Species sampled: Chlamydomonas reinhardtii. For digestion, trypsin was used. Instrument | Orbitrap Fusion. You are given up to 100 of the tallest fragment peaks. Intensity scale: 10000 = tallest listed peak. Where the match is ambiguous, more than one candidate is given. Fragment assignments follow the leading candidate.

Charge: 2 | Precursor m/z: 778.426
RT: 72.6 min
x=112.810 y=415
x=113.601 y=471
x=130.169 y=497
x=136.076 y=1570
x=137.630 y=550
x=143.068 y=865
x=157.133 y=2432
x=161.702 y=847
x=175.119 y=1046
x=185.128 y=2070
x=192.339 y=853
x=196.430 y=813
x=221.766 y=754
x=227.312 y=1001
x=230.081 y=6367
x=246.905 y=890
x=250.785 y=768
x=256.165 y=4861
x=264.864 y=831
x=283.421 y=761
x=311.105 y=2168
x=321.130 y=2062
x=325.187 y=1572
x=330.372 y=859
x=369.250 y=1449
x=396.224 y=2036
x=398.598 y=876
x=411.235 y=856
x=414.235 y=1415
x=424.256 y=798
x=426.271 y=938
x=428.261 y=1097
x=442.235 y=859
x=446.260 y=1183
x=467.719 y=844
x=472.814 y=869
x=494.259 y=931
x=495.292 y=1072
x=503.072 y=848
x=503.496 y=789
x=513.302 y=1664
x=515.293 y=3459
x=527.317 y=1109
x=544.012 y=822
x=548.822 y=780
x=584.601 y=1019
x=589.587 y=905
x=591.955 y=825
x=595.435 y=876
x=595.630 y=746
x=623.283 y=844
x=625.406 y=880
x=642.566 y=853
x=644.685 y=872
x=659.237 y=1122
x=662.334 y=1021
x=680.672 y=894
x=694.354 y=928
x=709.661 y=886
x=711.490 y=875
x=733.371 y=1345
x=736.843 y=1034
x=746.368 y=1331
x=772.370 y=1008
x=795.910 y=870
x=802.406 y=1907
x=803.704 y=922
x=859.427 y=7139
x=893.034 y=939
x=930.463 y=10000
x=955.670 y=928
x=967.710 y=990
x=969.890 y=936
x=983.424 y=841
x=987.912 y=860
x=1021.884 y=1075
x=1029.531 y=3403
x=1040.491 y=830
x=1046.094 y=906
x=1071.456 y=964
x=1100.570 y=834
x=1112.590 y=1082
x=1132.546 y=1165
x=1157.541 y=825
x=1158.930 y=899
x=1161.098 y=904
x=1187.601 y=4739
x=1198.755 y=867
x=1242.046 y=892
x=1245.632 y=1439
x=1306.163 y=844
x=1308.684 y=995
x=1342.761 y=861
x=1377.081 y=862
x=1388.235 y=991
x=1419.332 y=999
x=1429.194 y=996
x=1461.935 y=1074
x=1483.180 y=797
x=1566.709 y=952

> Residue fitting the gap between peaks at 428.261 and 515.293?
Measured gap 87.032 versus residue mass 87.032: a match to serine (S).

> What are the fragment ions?
y1 at 175.119; y4 at 428.261; y5 at 515.293; y8 at 802.406; y9 at 859.427; y10 at 930.463; y11 at 1029.531; y12 at 1100.570; y13 at 1187.601; b2 at 185.128; b3 at 256.165; b4 at 369.250; b6 at 527.317; y4-NH3 at 411.235; a2 at 157.133

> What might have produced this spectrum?
LAAISAVAGATDSPGVR
Posterior probability: 99%

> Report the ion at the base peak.
For m/z 930.463, the assignment is y10: the last 10 residues (AGATDSPGVR), charge 1+.